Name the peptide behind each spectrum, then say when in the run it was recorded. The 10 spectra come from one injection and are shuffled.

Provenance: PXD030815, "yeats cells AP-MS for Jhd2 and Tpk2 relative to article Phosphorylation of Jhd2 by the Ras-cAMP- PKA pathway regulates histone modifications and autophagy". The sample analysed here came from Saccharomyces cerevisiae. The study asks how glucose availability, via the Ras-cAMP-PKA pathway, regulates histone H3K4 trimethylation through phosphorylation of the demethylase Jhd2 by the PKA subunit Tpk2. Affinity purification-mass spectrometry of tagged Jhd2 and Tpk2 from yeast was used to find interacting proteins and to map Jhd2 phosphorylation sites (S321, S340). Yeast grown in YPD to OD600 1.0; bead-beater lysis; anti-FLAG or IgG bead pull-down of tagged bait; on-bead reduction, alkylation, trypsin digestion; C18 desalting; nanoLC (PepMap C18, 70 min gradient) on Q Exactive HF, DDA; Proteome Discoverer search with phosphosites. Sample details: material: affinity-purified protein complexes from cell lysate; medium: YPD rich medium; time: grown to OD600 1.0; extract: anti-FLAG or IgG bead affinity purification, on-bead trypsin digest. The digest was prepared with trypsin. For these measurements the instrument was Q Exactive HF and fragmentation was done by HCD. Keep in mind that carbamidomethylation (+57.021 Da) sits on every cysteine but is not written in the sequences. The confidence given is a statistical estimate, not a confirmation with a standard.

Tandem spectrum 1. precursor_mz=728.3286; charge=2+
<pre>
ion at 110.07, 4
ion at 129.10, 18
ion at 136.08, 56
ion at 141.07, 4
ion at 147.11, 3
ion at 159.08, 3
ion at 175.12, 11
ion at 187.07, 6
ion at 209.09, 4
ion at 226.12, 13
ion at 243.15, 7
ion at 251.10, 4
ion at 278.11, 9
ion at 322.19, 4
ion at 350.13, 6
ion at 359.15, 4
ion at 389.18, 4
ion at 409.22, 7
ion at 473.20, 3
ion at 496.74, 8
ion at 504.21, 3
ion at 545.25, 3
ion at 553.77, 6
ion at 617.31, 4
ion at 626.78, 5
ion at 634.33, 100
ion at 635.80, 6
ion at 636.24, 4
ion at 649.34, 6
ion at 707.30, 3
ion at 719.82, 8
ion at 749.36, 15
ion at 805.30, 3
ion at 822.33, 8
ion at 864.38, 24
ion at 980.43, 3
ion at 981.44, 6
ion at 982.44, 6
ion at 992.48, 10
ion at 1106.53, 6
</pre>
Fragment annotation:
634.33  y5
136.08  imm Y
864.38  y7
749.36  y6
226.12  int(PQ)
175.12  y1
992.48  y8
278.11  int(YN)
719.82  precursor-NH3^2
822.33  b7
496.74  y8^2
409.22  y3
243.15  int(NK)
553.77  y9^2
1106.53  y9
350.13  b3
187.07  b2
626.78  y10-NH3^2
359.15  int(KDD)
322.19  y2
617.31  y5-NH3
805.30  b7-NH3
707.30  b6
473.20  int(NKDD)
159.08  a2
545.25  y9-NH3^2
What it could be: {"ADYNKDDPQSFR": "high, 99%"}
Recorded at 10.7 min

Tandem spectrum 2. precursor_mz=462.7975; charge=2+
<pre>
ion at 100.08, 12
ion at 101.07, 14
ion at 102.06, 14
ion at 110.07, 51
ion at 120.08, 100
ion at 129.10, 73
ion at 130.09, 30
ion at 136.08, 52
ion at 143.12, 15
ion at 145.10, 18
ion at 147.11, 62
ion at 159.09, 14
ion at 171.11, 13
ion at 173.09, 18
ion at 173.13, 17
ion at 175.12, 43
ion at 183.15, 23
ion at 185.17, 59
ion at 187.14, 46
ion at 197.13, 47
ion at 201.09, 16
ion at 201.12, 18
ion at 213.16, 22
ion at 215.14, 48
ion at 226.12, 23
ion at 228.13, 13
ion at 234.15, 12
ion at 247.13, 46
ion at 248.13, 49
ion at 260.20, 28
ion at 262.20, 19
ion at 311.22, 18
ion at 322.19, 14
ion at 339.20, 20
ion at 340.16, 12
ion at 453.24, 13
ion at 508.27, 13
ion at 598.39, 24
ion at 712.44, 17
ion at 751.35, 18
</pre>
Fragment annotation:
129.10  y1-H2O
147.11  y1
185.17  a2
130.09  y1-NH3
260.20  y2
598.39  y5
213.16  b2
339.20  int(PQI)
712.44  y6
101.07  imm Q
453.24  int(LNPQ)
340.16  int(NPQ)
What it could be: {"VLNPQIIK": "fairly high, 95%"}
Recorded at 15.9 min

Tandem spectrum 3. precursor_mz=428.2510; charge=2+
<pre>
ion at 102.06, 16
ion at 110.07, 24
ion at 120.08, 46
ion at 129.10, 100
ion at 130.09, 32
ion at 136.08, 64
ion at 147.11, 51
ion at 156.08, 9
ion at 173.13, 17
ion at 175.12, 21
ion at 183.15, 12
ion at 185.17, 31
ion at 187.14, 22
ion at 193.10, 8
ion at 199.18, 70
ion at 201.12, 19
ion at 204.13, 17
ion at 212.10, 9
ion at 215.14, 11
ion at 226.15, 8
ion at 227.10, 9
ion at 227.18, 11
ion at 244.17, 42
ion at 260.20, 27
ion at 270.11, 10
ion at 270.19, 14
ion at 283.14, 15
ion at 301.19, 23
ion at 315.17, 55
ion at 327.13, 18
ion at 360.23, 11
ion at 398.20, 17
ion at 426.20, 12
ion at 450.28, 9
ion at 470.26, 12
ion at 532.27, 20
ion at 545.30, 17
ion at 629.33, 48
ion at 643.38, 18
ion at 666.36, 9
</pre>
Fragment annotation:
129.10  y1-H2O
199.18  a2
315.17  y7^2
147.11  y1
629.33  y7
130.09  y1-NH3
532.27  y6
327.13  int(PGDG)
204.13  y2
426.20  int(PGDGV)
360.23  y4
227.18  b2
270.11  int(PGD)
What it could be: {"LIPGDGVGK": "high, 99%"}
Recorded at 12.4 min

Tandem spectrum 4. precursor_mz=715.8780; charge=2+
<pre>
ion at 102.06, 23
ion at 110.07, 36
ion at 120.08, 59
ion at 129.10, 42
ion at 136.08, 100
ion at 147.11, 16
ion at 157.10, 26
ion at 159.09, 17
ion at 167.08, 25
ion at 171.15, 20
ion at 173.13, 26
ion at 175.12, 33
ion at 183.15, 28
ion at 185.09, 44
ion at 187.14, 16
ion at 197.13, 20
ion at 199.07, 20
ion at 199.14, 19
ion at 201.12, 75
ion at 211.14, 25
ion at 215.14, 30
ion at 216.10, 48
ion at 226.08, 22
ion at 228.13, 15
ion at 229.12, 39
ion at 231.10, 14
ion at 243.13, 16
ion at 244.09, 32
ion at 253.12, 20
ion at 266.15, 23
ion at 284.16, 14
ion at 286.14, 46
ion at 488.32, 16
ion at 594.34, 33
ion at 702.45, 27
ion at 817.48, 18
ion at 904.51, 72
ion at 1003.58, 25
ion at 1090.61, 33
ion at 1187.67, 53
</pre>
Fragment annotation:
904.51  y8
1187.67  y11
216.10  a2
1090.61  y10
175.12  y1
594.34  y11^2
244.09  b2
702.45  y6
1003.58  y9
266.15  int(PSV-H2O)
102.06  imm E
226.08  b2-H2O
817.48  y7
488.32  y4
284.16  int(PSV)
What it could be: {"NEPSVSDTISILR": "high, 99%"}
Recorded at 43.2 min

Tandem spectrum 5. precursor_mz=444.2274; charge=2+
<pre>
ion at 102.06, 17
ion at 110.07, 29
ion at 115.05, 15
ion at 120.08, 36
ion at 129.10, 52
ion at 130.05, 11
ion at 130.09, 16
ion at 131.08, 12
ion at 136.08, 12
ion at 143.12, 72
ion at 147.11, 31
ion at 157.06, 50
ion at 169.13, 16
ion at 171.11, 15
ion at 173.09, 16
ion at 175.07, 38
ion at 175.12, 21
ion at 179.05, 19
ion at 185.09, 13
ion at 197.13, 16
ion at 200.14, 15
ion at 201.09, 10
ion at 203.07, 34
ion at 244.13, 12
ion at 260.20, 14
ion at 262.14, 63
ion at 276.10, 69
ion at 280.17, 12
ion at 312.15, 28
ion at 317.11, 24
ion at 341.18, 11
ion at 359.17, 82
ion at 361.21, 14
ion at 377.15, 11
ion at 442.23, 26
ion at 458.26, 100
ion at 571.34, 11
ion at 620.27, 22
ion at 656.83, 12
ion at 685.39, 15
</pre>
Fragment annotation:
458.26  y4
262.14  y2
129.10  y1-H2O
175.07  a2
203.07  b2
147.11  y1
312.15  int(PVD)
317.11  b3
130.09  y1-NH3
685.39  y6
361.21  y3
244.13  y2-H2O
What it could be: {"SDNLPVDK": "high, 99%"}
Recorded at 10.4 min

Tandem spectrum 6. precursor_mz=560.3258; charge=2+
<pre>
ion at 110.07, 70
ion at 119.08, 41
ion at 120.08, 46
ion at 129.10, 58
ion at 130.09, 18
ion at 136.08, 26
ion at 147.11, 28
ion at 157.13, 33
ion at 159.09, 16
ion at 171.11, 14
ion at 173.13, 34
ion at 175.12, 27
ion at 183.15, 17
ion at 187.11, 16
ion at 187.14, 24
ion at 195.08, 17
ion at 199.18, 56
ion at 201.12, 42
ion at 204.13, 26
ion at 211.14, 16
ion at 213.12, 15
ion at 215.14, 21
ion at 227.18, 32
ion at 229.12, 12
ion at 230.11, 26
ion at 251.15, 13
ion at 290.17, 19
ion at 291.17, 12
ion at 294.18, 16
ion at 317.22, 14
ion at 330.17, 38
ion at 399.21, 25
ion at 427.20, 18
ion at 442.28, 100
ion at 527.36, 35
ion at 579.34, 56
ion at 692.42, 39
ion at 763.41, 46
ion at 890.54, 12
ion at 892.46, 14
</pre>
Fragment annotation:
129.10  y1-H2O
527.36  y5
147.11  y1
136.08  imm Y
230.11  b2
204.13  y2
130.09  y1-NH3
187.11  y2-NH3
317.22  y3
890.54  y8
What it could be: {"TQSLYPLIGK": "high, 99%"}
Recorded at 29.1 min

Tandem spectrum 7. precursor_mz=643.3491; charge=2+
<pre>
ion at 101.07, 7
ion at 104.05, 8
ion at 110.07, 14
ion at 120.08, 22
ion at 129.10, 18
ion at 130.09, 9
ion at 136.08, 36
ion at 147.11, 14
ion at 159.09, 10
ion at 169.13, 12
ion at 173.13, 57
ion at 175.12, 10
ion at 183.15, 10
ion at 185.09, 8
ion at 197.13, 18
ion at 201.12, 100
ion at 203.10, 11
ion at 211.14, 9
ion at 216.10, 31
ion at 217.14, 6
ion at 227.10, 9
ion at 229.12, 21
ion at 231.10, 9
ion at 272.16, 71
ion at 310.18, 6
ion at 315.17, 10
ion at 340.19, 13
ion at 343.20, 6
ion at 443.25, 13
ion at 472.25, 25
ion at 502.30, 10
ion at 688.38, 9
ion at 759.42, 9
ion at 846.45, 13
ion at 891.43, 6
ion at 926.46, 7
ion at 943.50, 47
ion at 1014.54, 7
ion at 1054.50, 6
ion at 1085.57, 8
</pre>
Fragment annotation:
201.12  b2
272.16  b3
173.13  a2
943.50  y8
472.25  y8^2
129.10  y1-H2O
147.11  y1
846.45  y7
502.30  y4
159.09  imm W
130.09  y1-NH3
759.42  y6
688.38  y5
185.09  int(PS)
1085.57  y10
101.07  imm Q
1014.54  y9
343.20  b4
What it could be: {"SLAAPSAWNQLK": "high, 99%"}
Recorded at 28.0 min

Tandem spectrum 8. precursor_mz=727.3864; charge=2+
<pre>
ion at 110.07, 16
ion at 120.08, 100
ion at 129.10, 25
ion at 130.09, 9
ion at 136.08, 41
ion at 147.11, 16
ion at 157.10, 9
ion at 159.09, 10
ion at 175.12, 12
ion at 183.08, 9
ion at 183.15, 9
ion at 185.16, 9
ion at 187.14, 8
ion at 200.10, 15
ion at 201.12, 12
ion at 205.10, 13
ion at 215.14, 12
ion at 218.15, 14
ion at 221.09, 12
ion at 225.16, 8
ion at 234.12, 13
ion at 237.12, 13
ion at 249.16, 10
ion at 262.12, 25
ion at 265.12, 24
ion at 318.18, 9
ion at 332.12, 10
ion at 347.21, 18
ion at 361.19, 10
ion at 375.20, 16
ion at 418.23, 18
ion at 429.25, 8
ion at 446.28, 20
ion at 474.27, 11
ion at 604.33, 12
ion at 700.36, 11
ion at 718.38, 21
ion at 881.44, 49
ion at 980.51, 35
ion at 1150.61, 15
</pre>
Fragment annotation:
120.08  imm F
881.44  y8
136.08  imm Y
980.51  y9
262.12  int(GFG)
129.10  a2
718.38  y7
446.28  a5
418.23  y4
147.11  y1
375.20  int(GFGL)
1150.61  y11
218.15  y2
205.10  int(GF)
201.12  y2-NH3
604.33  y6
700.36  y7-H2O
474.27  b5
361.19  b4
318.18  int(FGL)
130.09  y1-NH3
157.10  b2
What it could be: {"VGFGLVYNSVAEAK": "high, 99%"}
Recorded at 45.3 min

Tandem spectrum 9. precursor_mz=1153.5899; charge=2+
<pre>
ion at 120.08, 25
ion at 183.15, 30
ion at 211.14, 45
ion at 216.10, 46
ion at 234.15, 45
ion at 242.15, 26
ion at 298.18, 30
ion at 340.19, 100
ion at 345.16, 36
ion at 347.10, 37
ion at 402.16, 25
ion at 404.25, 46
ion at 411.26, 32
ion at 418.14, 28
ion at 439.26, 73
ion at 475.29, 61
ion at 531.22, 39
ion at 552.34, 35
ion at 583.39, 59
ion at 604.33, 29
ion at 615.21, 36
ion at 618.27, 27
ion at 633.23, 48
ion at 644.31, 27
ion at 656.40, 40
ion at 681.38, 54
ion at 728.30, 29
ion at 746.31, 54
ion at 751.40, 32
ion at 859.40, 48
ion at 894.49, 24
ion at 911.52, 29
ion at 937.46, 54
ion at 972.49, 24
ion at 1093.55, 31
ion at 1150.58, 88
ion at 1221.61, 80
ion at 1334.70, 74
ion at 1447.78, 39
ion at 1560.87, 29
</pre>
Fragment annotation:
1150.58  y12
1221.61  y13
1334.70  y14
475.29  y5
746.31  b7
937.46  y9
633.23  b6
859.40  b8
404.25  y4
216.10  b2
234.15  y2
1447.78  y15
347.10  int(ADC)
345.16  int(CAI)
615.21  b6-H2O
751.40  y7
1093.55  y11
728.30  b7-H2O
1560.87  y16
604.33  y6
418.14  int(ADCA)
242.15  int(IAG)
120.08  imm F
402.16  b4
972.49  b9
What it could be: {"SQADCAILIIAGGVGEFEAGISK": "high, 99%"}
Recorded at 59.6 min

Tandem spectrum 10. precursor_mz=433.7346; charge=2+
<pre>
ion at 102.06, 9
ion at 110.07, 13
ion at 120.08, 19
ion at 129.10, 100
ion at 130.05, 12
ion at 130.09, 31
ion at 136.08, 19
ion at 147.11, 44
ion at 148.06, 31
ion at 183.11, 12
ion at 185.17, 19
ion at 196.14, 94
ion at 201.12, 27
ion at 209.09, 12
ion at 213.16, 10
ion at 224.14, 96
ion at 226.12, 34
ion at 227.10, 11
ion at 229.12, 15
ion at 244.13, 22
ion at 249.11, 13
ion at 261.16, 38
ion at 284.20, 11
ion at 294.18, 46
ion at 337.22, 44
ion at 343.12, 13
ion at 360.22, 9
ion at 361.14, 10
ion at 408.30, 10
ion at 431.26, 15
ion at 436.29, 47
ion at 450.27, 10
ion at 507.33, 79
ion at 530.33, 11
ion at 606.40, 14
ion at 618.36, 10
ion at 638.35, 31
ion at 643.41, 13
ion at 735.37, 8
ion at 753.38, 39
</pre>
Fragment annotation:
129.10  y1-H2O
294.18  y2
147.11  y1
753.38  y7
130.09  y1-NH3
638.35  y6
201.12  a2
120.08  imm F
229.12  b2
361.14  int(DSTG)
450.27  y4
735.37  y7-H2O
What it could be: {"IDSTGVFK": "high, 99%"}
Recorded at 13.9 min